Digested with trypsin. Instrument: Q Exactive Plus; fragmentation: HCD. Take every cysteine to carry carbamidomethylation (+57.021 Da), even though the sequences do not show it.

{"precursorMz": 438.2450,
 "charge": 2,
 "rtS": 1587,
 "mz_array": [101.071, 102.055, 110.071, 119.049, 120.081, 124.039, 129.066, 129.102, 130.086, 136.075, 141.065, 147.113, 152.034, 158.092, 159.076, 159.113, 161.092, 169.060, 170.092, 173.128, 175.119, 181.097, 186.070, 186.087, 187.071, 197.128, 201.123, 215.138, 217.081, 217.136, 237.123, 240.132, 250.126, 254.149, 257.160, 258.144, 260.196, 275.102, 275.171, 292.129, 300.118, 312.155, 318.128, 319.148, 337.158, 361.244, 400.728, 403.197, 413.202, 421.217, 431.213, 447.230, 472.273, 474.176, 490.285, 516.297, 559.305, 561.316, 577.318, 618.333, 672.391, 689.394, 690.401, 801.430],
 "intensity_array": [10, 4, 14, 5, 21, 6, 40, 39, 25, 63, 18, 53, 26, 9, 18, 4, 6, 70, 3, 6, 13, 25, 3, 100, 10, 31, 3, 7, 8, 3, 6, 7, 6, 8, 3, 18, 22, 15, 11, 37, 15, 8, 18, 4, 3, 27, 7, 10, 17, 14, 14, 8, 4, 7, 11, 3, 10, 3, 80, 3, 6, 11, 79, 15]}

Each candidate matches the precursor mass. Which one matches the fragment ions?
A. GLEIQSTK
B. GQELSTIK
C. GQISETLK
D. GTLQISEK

C, sequence GQISETLK. Totals of matched b and y ions: 1 for A, 5 for B, 7 for C and 2 for D.

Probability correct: 99%
Explained peaks: 147.113 = y1, 260.196 = y2, 361.244 = y3, 490.285 = y4, 577.318 = y5, 690.401 = y6, 186.087 = b2, 129.102 = y1-H2O, 130.086 = y1-NH3, 472.273 = y4-H2O, 559.305 = y5-H2O, 672.391 = y6-H2O, 801.430 = y7-NH3, 400.728 = y7-H2O++, 169.060 = b2-NH3, 158.092 = a2, 173.128 = int(IS-CO), 197.128 = int(TL-H2O), 201.123 = int(IS), 215.138 = int(TL), 217.081 = int(SE), 300.118 = int(SET-H2O), 318.128 = int(SET), 431.213 = int(ISET), 101.071 = imm. Q, 102.055 = imm. E